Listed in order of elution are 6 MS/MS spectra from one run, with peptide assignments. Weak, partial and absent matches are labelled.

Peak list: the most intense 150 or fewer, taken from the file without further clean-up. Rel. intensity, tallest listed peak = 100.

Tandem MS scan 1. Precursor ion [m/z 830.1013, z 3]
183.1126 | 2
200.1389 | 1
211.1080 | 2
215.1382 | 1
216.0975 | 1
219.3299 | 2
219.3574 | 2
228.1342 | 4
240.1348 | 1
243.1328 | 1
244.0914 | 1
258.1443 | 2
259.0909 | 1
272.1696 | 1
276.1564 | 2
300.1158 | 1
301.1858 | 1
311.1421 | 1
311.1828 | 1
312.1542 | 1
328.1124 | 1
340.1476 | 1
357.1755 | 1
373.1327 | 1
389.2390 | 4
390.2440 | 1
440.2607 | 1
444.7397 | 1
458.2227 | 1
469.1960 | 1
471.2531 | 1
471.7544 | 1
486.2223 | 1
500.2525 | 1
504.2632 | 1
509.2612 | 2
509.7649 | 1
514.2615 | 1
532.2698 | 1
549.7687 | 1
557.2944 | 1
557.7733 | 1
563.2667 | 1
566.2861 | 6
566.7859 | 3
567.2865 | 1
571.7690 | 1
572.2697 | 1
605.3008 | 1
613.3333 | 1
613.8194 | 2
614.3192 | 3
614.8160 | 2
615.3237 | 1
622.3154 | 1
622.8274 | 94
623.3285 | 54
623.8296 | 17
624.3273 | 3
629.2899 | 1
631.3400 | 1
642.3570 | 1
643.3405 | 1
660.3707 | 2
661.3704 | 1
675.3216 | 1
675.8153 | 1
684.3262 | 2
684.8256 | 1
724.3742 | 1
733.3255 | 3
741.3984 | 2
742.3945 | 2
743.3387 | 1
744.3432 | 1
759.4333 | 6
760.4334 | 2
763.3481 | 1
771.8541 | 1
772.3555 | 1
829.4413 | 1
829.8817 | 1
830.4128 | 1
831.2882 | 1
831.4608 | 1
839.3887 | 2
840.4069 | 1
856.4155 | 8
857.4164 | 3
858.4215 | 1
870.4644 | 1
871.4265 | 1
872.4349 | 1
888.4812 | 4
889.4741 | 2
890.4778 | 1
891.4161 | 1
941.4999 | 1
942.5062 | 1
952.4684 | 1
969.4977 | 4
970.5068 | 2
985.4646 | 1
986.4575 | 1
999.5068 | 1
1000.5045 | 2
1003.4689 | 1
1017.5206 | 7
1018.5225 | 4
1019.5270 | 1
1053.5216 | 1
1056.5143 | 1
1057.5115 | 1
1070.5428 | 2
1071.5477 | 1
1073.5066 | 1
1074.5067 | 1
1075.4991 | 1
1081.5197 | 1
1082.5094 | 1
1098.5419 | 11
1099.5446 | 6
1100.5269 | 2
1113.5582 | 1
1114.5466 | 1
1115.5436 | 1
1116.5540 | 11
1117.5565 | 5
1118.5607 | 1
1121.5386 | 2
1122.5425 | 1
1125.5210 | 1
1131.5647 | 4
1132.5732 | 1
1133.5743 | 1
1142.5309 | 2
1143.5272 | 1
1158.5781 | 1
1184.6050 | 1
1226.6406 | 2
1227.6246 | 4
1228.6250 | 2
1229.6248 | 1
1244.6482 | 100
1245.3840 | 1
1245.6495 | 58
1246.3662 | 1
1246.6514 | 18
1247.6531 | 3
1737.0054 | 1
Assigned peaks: no assignments
Putative peptide: none found

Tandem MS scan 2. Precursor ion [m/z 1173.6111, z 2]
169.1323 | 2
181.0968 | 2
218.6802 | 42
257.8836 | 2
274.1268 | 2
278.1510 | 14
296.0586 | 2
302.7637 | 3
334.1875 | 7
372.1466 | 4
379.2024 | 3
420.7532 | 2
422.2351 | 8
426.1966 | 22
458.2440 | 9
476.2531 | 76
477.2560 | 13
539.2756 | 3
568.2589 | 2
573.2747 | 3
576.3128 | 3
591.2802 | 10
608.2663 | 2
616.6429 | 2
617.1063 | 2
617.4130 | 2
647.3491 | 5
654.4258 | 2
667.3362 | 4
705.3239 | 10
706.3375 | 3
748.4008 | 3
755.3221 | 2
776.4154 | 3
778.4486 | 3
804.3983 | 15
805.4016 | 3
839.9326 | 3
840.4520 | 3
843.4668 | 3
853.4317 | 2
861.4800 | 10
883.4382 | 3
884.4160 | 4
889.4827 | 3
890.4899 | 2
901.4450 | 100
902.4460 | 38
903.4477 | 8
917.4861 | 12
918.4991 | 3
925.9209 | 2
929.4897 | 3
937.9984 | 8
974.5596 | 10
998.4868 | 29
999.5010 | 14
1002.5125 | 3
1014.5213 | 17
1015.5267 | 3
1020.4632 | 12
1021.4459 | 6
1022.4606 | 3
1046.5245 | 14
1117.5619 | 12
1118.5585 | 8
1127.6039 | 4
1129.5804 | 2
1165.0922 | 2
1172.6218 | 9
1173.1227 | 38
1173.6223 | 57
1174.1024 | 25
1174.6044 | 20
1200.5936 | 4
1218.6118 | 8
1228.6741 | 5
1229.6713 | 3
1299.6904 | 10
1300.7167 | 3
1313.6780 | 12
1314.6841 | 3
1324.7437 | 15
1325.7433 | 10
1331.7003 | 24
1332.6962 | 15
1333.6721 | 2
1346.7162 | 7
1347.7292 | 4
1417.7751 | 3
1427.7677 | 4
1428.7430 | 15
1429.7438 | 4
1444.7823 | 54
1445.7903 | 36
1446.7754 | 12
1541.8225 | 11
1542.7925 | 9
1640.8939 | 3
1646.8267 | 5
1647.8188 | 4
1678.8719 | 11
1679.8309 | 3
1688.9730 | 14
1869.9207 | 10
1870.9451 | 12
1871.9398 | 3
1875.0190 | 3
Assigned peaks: y2 (278.1510); int PVH (334.1875); y3 (379.2024); int PVND (426.1966); y4-H2O (458.2440); y4 (476.2531); y4 iso1 (477.2560); y5-H2O (573.2747); int PVHLE (576.3128); y5 (591.2802); int PVHLEA (647.3491); b7 (667.3362); y6 (705.3239); b8 (804.3983); b8 iso1 (805.4016); y15++ (839.9326); y8-H2O (883.4382); y8-NH3 (884.4160); y16++ (889.4827); y8 (901.4450); y8 iso1 (902.4460); y8 iso2 (903.4477); b9 (917.4861); y17-NH3++ (929.4897); y17++ (937.9984); y9 (1014.5213); y9 iso1 (1015.5267); b10 (1046.5245); b11 (1117.5619); b11 iso1 (1118.5585); y10 (1127.6039); b12-H2O (1200.5936); b12 (1218.6118); y11 (1228.6741); y11 iso1 (1229.6713); y12 (1299.6904); b13-H2O (1313.6780); b13-H2O iso1 (1314.6841); b13 (1331.7003); b13 iso1 (1332.6962); b14-NH3 (1427.7677); y13 (1428.7430); y13 iso1 (1429.7438); b14 (1444.7823); b14 iso1 (1445.7903); b15 (1541.8225); b16 (1640.8939); y15 (1678.8719); y17 (1875.0190)
Putative peptide: VNEGAPVHLEATLIPVNDPTMK via the M+1 peak
Probability correct: 99%
Also possible: -
Stretches of unproven order: V1-A5, M21-K22

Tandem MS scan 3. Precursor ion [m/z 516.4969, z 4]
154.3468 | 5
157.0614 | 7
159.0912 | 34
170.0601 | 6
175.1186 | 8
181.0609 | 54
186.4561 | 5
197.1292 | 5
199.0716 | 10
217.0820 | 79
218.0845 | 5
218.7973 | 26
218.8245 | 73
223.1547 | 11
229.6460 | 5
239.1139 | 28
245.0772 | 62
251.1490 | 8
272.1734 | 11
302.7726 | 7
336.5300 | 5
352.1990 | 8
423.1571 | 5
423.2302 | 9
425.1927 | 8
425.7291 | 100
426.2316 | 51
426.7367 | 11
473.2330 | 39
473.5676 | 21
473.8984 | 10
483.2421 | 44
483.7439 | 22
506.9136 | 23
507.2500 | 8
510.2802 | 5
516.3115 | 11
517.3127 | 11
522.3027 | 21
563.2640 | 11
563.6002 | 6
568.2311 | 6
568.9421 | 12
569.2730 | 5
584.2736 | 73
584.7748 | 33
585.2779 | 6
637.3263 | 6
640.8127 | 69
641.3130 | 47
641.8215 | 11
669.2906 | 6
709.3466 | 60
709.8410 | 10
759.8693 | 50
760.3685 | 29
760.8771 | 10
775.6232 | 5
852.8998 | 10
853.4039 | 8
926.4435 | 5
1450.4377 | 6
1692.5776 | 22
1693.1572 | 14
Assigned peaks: imm(W) (159.0912); y1 (175.1186); a2 (217.0820); a2 iso1 (218.0845); int HI-CO (223.1547); int TH (239.1139); b2 (245.0772); int HI (251.1490); int THI (352.1990); int WTH (425.1927); y7++ (425.7291); y7++ iso1 (426.2316); y7++ iso2 (426.7367); y12+++ (473.2330); y12+++ iso1 (473.5676); y12+++ iso2 (473.8984); y8++ (483.2421); y8++ iso1 (483.7439); y13+++ (506.9136); y13+++ iso1 (507.2500); y4 (522.3027); y14+++ (568.9421); y14+++ iso1 (569.2730); y10++ (584.2736); y10++ iso1 (584.7748); y10++ iso2 (585.2779); y5 (637.3263); y11++ (640.8127); y11++ iso1 (641.3130); y12++ (709.3466); y13++ (759.8693); y13++ iso1 (760.3685); y13++ iso2 (760.8771); y14++ (852.8998); y14++ iso1 (853.4039)
Putative peptide: DEIWTHISDDGRDFISR via the M+1 peak
Probability correct: 99%
Also possible: -
Stretches of unproven order: D1-E2, S8-D9, G11-R12, F14-S16

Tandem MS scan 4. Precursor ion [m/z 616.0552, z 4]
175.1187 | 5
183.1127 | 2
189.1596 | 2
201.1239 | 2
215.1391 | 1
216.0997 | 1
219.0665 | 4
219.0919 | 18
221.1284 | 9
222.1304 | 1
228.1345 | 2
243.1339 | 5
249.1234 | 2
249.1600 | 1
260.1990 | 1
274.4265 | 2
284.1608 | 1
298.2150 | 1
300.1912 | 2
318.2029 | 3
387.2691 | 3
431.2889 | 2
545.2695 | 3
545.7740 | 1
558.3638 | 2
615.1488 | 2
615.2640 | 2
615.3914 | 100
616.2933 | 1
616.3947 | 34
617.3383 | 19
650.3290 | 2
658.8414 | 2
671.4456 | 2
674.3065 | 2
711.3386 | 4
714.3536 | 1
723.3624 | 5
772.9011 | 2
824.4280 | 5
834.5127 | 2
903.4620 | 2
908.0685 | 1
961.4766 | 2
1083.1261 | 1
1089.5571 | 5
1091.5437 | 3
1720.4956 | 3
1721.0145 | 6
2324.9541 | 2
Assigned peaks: y1 (175.1187); b2 (216.0997); y10++ (545.2695); y10++ iso1 (545.7740); y12-NH3++ (650.3290); y12++ (658.8414); b6 (674.3065); y6 (711.3386); y13-H2O++ (714.3536); y13++ (723.3624); y14++ (772.9011); y7 (824.4280); y8 (961.4766); y10 (1089.5571); b20-NH3++ (1091.5437)
Putative peptide: SQTDLELEVENLGAHLNAYTSR via the M+1 peak
Probability correct: 90%
Also possible: -
Stretches of unproven order: S1-Q2, T3-E6, L7-E8, N11-L12, G13-A14, N17-S21

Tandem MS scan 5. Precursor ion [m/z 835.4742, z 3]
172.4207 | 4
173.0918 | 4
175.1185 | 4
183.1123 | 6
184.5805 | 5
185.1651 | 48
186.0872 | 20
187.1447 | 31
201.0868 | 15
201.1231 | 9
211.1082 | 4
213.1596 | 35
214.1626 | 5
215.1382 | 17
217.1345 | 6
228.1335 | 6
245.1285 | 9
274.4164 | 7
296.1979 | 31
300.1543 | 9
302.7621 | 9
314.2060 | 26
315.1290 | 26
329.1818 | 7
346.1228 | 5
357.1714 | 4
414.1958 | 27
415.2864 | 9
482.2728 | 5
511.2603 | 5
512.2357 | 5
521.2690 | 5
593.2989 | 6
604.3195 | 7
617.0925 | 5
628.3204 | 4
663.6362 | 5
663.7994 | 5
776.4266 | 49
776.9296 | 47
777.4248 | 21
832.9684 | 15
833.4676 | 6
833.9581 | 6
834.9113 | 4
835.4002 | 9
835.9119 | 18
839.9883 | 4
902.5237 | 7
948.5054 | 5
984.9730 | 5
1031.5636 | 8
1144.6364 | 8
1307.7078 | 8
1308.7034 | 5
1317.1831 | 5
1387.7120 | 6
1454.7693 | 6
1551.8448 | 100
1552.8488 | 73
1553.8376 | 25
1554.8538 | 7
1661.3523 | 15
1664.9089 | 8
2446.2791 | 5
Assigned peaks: int AE-CO (173.0918); int VT-H2O (183.1123); a2 (185.1651); int NA (186.0872); int AE (201.0868); int VT (201.1231); b2 (213.1596); b2 iso1 (214.1626); int TL (215.1382); int LN (228.1335); int PF (245.1285); b3-H2O (296.1979); int AEV (300.1543); b3 (314.2060); int NAE (315.1290); int TLN (329.1818); int NAEV (414.1958); int IPFY (521.2690); y5 (604.3195); y12++ (776.4266); y12++ iso1 (776.9296); y12++ iso2 (777.4248); y13++ (832.9684); y13++ iso1 (833.4676); y7 (902.5237); y8 (1031.5636); y9 (1144.6364); y10 (1307.7078); y10 iso1 (1308.7034); y11 (1454.7693); y12 (1551.8448); y12 iso1 (1552.8488); y13 (1664.9089)
Putative peptide: LVTLNAEVIPFYLEK(+57.02)LEQTVK
Probability correct: 70%
Also possible: -

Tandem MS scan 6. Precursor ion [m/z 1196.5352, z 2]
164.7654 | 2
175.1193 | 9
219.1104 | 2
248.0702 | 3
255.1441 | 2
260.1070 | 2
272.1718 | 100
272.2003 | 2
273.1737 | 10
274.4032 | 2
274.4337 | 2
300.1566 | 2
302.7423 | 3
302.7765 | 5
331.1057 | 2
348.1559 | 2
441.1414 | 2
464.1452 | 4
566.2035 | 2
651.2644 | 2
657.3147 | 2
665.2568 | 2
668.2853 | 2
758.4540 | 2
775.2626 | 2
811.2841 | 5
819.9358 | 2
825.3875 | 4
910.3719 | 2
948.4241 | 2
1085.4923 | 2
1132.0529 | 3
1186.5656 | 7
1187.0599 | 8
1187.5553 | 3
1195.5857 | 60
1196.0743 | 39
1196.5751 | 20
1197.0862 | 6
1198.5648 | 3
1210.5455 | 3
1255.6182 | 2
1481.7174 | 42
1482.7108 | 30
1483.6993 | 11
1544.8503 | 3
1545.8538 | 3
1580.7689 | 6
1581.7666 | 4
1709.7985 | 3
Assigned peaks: y1 (175.1193); b2 (248.0702); y2-NH3 (255.1441); y2 (272.1718); y2 iso1 (273.1737); int AEV (300.1566); b3-H2O (331.1057); int FAE (348.1559); b4 (464.1452); b7 (811.2841); y7 (825.3875); b8 (910.3719); y9 (1085.4923); y10 (1198.5648); y13 (1481.7174); y13 iso1 (1482.7108); y14 (1580.7689); y14 iso1 (1581.7666); y15 (1709.7985)
Putative peptide: C(+57.02)STDFAEVPSVLMEYFAGDPR via the M+1 peak
Probability correct: 99%
Also possible: -
Stretches of unproven order: C1-S2, T3-D4, F5-A6, P9-V11, M13-E14, Y15-D19

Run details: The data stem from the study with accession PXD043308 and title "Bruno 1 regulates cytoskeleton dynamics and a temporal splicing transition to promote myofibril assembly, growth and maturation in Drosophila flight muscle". This sample is of Drosophila melanogaster origin. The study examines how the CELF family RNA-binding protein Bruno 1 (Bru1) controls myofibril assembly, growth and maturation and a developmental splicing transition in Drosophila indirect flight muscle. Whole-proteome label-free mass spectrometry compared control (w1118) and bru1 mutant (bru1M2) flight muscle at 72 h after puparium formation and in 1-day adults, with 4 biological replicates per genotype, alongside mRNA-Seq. Digestion of the proteins employed trypsin. The measurements used Q Exactive HF as the mass spectrometer and HCD for fragmentation.